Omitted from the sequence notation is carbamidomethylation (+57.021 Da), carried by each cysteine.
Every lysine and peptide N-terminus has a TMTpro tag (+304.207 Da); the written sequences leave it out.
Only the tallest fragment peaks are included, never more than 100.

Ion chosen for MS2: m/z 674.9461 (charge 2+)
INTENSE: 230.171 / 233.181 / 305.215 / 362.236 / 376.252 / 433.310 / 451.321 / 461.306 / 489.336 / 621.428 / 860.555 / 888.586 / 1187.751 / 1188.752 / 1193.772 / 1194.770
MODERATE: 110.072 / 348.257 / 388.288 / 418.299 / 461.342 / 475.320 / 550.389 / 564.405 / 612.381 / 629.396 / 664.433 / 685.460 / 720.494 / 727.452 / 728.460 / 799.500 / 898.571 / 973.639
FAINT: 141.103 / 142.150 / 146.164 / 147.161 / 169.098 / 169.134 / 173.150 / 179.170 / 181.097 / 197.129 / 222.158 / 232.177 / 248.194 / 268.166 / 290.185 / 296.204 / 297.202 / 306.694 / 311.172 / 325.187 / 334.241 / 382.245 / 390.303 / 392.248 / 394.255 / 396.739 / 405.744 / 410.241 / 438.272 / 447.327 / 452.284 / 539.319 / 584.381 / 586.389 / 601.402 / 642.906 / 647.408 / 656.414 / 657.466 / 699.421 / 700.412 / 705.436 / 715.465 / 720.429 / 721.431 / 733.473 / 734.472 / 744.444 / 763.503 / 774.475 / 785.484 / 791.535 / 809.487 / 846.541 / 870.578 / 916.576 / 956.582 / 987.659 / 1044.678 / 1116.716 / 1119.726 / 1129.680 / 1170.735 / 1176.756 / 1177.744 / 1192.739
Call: ALPVNVK, 99%
Modifications: only the fixed ones
Molecular formula: C50[13C]14H111N11[15N]4O15
Calculated monoisotopic mass: 1347.8735 Da
Mass error: +3.1 ppm
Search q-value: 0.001
Observed mass: 1347.878 Da
Order not fixed by the main ion series: none
Peak identities: y1 = 451.321, y2 = 550.389, y3 = 664.433, y4 = 763.503, y5 = 860.555, y6 = 973.639, b1 = 376.252, b2 = 489.336, b3 = 586.389, b4 = 685.460, b5 = 799.500, b6 = 898.571, y1-H2O = 433.310, y3-NH3 = 647.408, a1 = 348.257, a2 = 461.342, a4 = 657.466, a6 = 870.578, internal PVN = 311.172, internal PVNV = 410.241, intact tag = 305.215

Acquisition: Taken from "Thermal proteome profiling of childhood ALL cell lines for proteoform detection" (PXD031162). Sample from Homo sapiens. Cells heated 3 min at 8 temperatures (41–63 °C), freeze-thaw lysis, soluble fraction digested with Lys-C/trypsin, TMTpro 16-plex labeled (two cell lines per set), HiRIEF fractionation (pI 3-10), nanoLC C18 on Q Exactive HF, DDA top5 HCD. The sample: material: cells; health: childhood B cell precursor acute lymphoblastic leukemia; extract: soluble protein after heat treatment; fraction: 57. The protease here was trypsin. Spectra from Q Exactive HF, fragmentation method HCD.